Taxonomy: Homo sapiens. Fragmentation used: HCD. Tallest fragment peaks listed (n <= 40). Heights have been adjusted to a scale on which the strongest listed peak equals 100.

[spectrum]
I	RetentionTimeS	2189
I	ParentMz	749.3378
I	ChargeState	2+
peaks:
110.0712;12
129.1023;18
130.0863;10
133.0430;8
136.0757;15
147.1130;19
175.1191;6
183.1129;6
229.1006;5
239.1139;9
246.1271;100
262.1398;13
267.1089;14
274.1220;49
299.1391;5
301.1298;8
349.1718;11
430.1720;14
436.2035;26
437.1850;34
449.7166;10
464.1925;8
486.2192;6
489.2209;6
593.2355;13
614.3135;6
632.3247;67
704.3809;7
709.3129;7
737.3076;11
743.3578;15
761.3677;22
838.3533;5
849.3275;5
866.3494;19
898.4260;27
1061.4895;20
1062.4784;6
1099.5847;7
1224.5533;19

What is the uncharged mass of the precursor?
1496.661 Da, from (m/z − 1.00728) × 2.

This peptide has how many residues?
Residue count: 12.

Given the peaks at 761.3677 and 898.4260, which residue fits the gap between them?
Gap: 137.0583 | Match: histidine (H) | Residue mass: 137.0589

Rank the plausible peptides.
C[+57.0215]LYYHEPVSSDK
Chance of being right: 99%

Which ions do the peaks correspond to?
110.07 → imm(H)
129.10 → y1-H2O
130.09 → y1-NH3
133.04 → a1
136.08 → imm(Y)
147.11 → y1
239.11 → int HE-CO
246.13 → a2
262.14 → y2
267.11 → int HE
274.12 → b2
301.13 → int YH
349.17 → y3
430.17 → int YHE
436.20 → y4
437.19 → b3
449.72 → y8++
464.19 → int YYH
486.22 → int PVSSD
593.24 → int YYHE
614.31 → y6-H2O
632.32 → y6
709.31 → a5
737.31 → b5
743.36 → y7-H2O
761.37 → y7
838.35 → a6
866.35 → b6
898.43 → y8
1061.49 → y9
1062.48 → b8
1224.55 → y10

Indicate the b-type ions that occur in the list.
b2, b3, b5, b6 and b8.

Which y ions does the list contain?
y1, y2, y3, y4, y6, y7, y8, y9 and y10.